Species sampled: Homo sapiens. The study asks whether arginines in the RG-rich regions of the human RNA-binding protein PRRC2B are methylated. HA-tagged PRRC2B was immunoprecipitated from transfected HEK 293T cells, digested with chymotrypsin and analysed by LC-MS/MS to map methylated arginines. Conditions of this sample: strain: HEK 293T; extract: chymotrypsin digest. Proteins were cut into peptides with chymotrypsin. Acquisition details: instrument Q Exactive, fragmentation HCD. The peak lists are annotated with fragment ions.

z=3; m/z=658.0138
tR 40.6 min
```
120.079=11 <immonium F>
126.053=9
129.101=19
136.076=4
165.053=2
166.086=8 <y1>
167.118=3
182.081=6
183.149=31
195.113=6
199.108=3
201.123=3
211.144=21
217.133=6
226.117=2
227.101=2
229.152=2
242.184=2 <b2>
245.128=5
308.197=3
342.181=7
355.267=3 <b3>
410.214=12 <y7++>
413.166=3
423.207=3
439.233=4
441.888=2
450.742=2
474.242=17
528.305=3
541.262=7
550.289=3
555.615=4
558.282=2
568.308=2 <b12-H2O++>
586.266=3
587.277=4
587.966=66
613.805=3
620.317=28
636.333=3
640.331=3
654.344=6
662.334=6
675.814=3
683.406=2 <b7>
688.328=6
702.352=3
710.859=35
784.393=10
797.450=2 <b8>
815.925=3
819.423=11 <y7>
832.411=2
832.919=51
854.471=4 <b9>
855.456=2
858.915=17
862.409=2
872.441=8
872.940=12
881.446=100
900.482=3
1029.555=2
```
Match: KIIAEGANGPTTPEADKIF
Probability: 0.80
Not ruled out: n/a
Observed mass: 1971.020 Da